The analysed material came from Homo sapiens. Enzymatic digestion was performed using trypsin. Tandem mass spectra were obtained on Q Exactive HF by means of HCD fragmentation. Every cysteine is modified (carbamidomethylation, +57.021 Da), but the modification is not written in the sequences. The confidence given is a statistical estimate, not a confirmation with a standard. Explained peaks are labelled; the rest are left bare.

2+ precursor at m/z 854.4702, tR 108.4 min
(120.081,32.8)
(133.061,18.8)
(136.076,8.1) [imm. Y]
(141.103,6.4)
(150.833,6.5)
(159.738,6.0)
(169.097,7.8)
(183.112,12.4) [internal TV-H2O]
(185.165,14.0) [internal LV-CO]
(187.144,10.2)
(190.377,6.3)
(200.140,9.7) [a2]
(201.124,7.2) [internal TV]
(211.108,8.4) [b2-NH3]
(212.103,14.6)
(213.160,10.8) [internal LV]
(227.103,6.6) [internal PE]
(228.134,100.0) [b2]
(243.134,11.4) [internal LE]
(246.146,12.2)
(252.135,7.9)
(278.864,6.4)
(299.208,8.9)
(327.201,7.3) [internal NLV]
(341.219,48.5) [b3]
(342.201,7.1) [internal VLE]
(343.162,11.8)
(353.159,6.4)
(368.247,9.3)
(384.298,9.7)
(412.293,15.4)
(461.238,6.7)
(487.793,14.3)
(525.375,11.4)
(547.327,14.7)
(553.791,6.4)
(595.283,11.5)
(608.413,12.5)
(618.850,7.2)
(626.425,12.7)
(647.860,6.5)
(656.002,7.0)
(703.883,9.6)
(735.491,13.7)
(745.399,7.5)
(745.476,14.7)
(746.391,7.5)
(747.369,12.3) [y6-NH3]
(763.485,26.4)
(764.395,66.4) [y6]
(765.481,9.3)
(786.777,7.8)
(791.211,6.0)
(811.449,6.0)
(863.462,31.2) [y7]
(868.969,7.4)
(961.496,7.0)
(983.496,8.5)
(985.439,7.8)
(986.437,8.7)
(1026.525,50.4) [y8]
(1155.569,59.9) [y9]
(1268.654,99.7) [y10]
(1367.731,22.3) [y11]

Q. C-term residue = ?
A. That is arginine (R).

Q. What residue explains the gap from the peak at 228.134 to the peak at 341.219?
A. The spacing comes out at 113.085. That corresponds to leucine or isoleucine (L/I), residue mass 113.084.

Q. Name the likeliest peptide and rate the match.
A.
1. LNLVLEYVPETVYR (99%)